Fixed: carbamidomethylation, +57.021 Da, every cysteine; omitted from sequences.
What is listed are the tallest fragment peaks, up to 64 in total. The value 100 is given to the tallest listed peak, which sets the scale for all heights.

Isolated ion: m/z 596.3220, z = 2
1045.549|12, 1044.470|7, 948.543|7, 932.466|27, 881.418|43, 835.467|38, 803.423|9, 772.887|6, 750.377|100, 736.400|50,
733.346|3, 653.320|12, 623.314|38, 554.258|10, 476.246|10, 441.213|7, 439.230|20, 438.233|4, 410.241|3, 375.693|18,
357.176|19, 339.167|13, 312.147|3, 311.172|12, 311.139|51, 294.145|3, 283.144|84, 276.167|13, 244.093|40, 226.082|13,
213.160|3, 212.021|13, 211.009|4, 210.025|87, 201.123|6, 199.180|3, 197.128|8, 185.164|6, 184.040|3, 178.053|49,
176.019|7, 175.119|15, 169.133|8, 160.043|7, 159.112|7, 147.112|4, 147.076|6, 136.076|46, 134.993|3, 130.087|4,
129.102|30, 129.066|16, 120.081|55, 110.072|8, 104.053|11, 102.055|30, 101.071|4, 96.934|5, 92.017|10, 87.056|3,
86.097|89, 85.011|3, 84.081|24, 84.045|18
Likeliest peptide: ENIVIFAETR (confidence 0.99)
Formula: C53H86N14O17
Calculated mass: 1190.6295 Da
Backbone bonds with an ion: 7 of 9
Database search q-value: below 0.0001
Neutral mass: 1190.629 Da
Peaks accounted for: 175.119 (y1), 276.167 (y2), 476.246 (y4), 623.314 (y5), 736.400 (y6), 835.467 (y7), 948.543 (y8), 244.093 (b2), 357.176 (b3), 226.082 (b2-H2O), 339.167 (b3-H2O), 438.233 (b4-H2O), 102.055 (a1), 84.045 (imm(E-H2O)), 86.097 (imm(L/I)), 87.056 (imm(N)), 120.081 (imm(F))
Further peaks fit a co-eluting peptide: FYMPVDYTR, charge 2, m/z 596.28; its peaks: 311.139 (b2), 439.230 (y3), 554.258 (y4), 653.320 (y5), 750.377 (y6), 881.418 (y7)

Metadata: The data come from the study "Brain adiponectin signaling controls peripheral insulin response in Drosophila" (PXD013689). The sample derives from Drosophila melanogaster. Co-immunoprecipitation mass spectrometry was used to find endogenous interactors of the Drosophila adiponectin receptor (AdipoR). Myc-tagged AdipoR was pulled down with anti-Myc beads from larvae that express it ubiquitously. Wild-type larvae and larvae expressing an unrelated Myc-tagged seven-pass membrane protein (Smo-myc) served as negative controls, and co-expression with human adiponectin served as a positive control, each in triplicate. Conditions of this sample: material: whole larvae lysate; extract: anti-Myc immunoprecipitation. Digestion of the proteins employed trypsin. Source instrument: Q Exactive.